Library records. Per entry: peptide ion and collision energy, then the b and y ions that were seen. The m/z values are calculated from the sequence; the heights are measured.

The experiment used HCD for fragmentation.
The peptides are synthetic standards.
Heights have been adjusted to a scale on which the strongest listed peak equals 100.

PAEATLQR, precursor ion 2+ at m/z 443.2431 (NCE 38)
169.097 : 51 "b_2"
175.119 : 29 "y_1"
298.140 : 15 "b_3"
303.178 : 7 "y_2"
369.177 : 3 "b_4"
416.262 : 10 "y_3"
470.225 : 1 "b_5"
517.309 : 22 "y_4"
588.346 : 52 "y_5"
717.389 : 73 "y_6"
788.426 : 100 "y_7"

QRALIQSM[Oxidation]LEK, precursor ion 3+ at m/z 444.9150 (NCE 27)
147.113 : 6 "y_1"
178.606 : 1 "b_3^2"
235.148 : 6 "b_4^2"
268.641 : 1 "y_4^2"
276.155 : 5 "y_2"
285.167 : 2 "b_2"
291.690 : 4 "b_5^2"
312.157 : 3 "y_5^2"
355.719 : 2 "b_6^2"
356.204 : 10 "b_3"
376.186 : 2 "y_6^2"
389.239 : 7 "y_3"
399.235 : 1 "b_7^2"
432.728 : 1 "y_7^2"
469.288 : 100 "b_4"
472.753 : 1 "b_8^2"
529.295 : 1 "b_9^2"
536.275 : 5 "y_4"
582.372 : 37 "b_5"
593.816 : 1 "b_10^2"
602.840 : 1 "y_10^2"
623.307 : 39 "y_5"
710.431 : 3 "b_6"
751.365 : 24 "y_6"
797.463 : 1 "b_7"
864.450 : 1 "y_7"
944.498 : 1 "b_8"

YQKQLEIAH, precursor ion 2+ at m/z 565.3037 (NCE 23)
156.077 : 100 "y_1"
227.114 : 30 "y_2"
292.129 : 70 "b_2"
340.198 : 14 "y_3"
419.743 : 34 "y_7^2"
469.241 : 14 "y_4"
483.772 : 20 "y_8^2"
548.283 : 35 "b_4"
582.325 : 18 "y_5"
661.367 : 9 "b_5"
710.383 : 36 "y_6"
790.409 : 13 "b_6"
838.478 : 97 "y_7"
903.493 : 17 "b_7"
974.531 : 57 "b_8"

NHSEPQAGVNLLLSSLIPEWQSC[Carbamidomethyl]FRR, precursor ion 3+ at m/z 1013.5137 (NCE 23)
175.119 : 3 "y_1"
252.109 : 100 "b_2"
339.141 : 23 "b_3"
468.184 : 83 "b_4"
520.248 : 3 "y_7^2"
565.237 : 2 "b_5"
633.296 : 12 "y_9^2"
689.838 : 2 "y_10^2"
693.295 : 4 "b_6"
764.332 : 8 "b_7"
833.412 : 1 "y_13^2"
889.954 : 1 "y_14^2"
920.422 : 3 "b_9"
946.496 : 2 "y_15^2"
1060.059 : 3 "y_17^2"
1109.594 : 2 "y_18^2"
1138.104 : 9 "y_19^2"
1173.623 : 5 "y_20^2"
1201.111 : 2 "b_22^2"
1237.652 : 3 "y_21^2"
1286.179 : 75 "y_22^2"
1350.700 : 18 "y_23^2"
1394.216 : 24 "y_24^2"

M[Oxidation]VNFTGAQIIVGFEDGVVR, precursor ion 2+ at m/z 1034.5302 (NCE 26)
175.119 : 8 "y_1"
247.111 : 23 "b_2"
274.187 : 7 "y_2"
361.154 : 30 "b_3"
430.277 : 24 "y_4"
508.222 : 21 "b_4"
545.304 : 10 "y_5"
609.270 : 14 "b_5"
666.292 : 5 "b_6"
674.347 : 16 "y_6"
737.329 : 13 "b_7"
821.415 : 13 "y_7"
865.387 : 15 "b_8"
878.437 : 100 "y_8"
911.478 : 5 "y_17^2"
977.505 : 69 "y_9"
978.471 : 32 "b_9"
1090.589 : 79 "y_10"
1091.555 : 28 "b_10"
1190.624 : 11 "b_11"
1203.673 : 44 "y_11"
1247.645 : 2 "b_12"
1331.732 : 37 "y_12"
1394.714 : 2 "b_13"
1402.769 : 14 "y_13"
1459.790 : 69 "y_14"
1560.838 : 47 "y_15"
1707.906 : 16 "y_16"
1821.949 : 8 "y_17"

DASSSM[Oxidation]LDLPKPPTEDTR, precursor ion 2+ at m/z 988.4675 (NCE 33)
175.119 : 5 "y_1"
187.071 : 2 "b_2"
274.103 : 2 "b_3"
276.167 : 62 "y_2"
361.135 : 1 "b_4"
391.194 : 5 "y_3"
448.167 : 2 "b_5"
520.772 : 1 "y_9^2"
595.203 : 5 "b_6"
708.287 : 5 "b_7"
718.337 : 11 "y_6"
808.403 : 3 "y_14^2"
815.389 : 100 "y_7"
823.314 : 13 "b_8"
851.919 : 1 "y_15^2"
895.435 : 3 "y_16^2"
930.954 : 4 "y_17^2"
936.398 : 5 "b_9"
943.484 : 6 "y_8"
1040.537 : 89 "y_9"
1153.621 : 25 "y_10"
1258.598 : 1 "b_12"
1268.648 : 14 "y_11"
1381.732 : 5 "y_12"

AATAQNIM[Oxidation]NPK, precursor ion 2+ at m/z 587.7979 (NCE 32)
143.081 : 39 "b_2"
147.113 : 6 "y_1"
244.129 : 53 "b_3"
244.166 : 44 "y_2"
309.668 : 2 "y_5^2"
315.166 : 10 "b_4"
358.208 : 36 "y_3"
430.718 : 17 "y_7^2"
443.225 : 4 "b_5"
466.237 : 9 "y_8^2"
505.244 : 67 "y_4"
516.761 : 7 "y_9^2"
552.279 : 1 "y_10^2"
557.268 : 8 "b_6"
618.328 : 42 "y_5"
670.352 : 3 "b_7"
732.371 : 100 "y_6"
817.387 : 1 "b_8"
860.429 : 74 "y_7"
931.467 : 41 "y_8"
1032.514 : 16 "y_9"
1103.551 : 1 "y_10"

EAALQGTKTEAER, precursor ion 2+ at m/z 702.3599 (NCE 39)
175.119 : 38 "y_1"
201.087 : 68 "b_2"
272.124 : 70 "b_3"
304.162 : 5 "y_2"
367.196 : 6 "y_6^2"
375.199 : 27 "y_3"
385.208 : 6 "b_4"
417.719 : 1 "y_7^2"
446.230 : 3 "y_8^2"
504.241 : 12 "y_4"
510.259 : 5 "y_9^2"
513.267 : 1 "b_5"
566.801 : 9 "y_10^2"
570.288 : 2 "b_6"
602.320 : 5 "y_11^2"
605.289 : 36 "y_5"
615.304 : 1 "b_12^2"
637.839 : 3 "y_12^2"
671.336 : 1 "b_7"
733.384 : 22 "y_6"
834.432 : 20 "y_7"
891.453 : 100 "y_8"
1019.512 : 53 "y_9"
1132.596 : 16 "y_10"
1203.633 : 7 "y_11"

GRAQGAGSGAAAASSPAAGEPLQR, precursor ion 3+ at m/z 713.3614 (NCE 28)
175.119 : 3 "y_1"
285.167 : 1 "b_3"
303.178 : 2 "y_2"
343.172 : 1 "b_8^2"
371.683 : 1 "b_9^2"
407.202 : 11 "b_10^2"
413.226 : 3 "b_4"
442.720 : 28 "b_11^2"
469.756 : 63 "y_9^2"
478.239 : 37 "b_12^2"
513.757 : 29 "b_13^2"
541.284 : 3 "b_6"
557.273 : 8 "b_14^2"
598.306 : 2 "b_7"
600.789 : 6 "b_15^2"
642.357 : 5 "y_5"
649.316 : 3 "b_16^2"
684.834 : 3 "b_17^2"
685.338 : 4 "b_8"
699.378 : 37 "y_6"
720.353 : 3 "b_18^2"
742.359 : 3 "b_9"
770.416 : 23 "y_7"
813.385 : 10 "b_20^2"
813.396 : 10 "b_10"
841.453 : 14 "y_8"
884.433 : 15 "b_11"
938.505 : 100 "y_9"
955.470 : 11 "b_12"
1025.537 : 18 "y_10"
1026.508 : 18 "b_13"
1112.569 : 20 "y_11"
1113.540 : 16 "b_14"
1183.607 : 8 "y_12"
1200.572 : 23 "b_15"
1254.644 : 3 "y_13"

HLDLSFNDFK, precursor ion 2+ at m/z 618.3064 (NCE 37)
147.113 : 54 "y_1"
251.150 : 100 "b_2"
294.181 : 80 "y_2"
366.177 : 37 "b_3"
409.208 : 21 "y_3"
471.719 : 2 "b_8^2"
479.261 : 21 "b_4"
523.251 : 23 "y_4"
566.293 : 19 "b_5"
670.320 : 13 "y_5"
713.362 : 10 "b_6"
757.352 : 18 "y_6"
827.405 : 6 "b_7"
870.436 : 14 "y_7"
942.432 : 21 "b_8"
985.463 : 27 "y_8"
1089.500 : 1 "b_9"
1098.547 : 14 "y_9"

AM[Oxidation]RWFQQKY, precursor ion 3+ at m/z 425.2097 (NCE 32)
182.081 : 99 "y_1"
281.134 : 29 "b_4^2"
310.176 : 100 "y_2"
375.181 : 79 "b_3"
438.235 : 21 "y_3"
528.275 : 25 "y_7^2"
561.260 : 70 "b_4"
566.293 : 15 "y_4"
601.792 : 10 "y_8^2"
708.329 : 28 "b_5"
713.362 : 15 "y_5"
836.387 : 11 "b_6"

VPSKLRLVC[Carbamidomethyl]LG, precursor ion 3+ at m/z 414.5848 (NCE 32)
189.123 : 42 "y_2"
197.128 : 22 "b_2"
284.160 : 3 "b_3"
341.224 : 13 "b_6^2"
349.154 : 8 "y_3"
397.766 : 100 "b_7^2"
412.255 : 2 "b_4"
447.300 : 26 "b_8^2"
479.797 : 4 "y_8^2"
523.313 : 4 "y_9^2"
527.315 : 35 "b_9^2"
571.839 : 20 "y_10^2"
583.858 : 2 "b_10^2"
681.441 : 4 "b_6"
717.408 : 7 "y_6"
794.525 : 49 "b_7"
830.492 : 24 "y_7"
893.593 : 12 "b_8"
958.587 : 13 "y_8"
1045.619 : 22 "y_9"

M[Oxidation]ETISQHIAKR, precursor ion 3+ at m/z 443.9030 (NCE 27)
175.119 : 16 "y_1"
244.171 : 3 "y_4^2"
277.085 : 20 "b_2"
303.214 : 3 "y_2"
312.701 : 19 "y_5^2"
374.251 : 40 "y_3"
376.730 : 5 "y_6^2"
378.133 : 6 "b_3"
420.246 : 99 "y_7^2"
422.187 : 6 "b_7^2"
476.788 : 49 "y_8^2"
478.729 : 1 "b_8^2"
487.335 : 32 "y_4"
491.217 : 1 "b_4"
514.247 : 1 "b_9^2"
527.312 : 100 "y_9^2"
578.249 : 1 "b_5"
591.833 : 27 "y_10^2"
624.394 : 15 "y_5"
706.308 : 2 "b_6"
752.453 : 2 "y_6"
839.485 : 11 "y_7"
843.367 : 1 "b_7"
952.569 : 1 "y_8"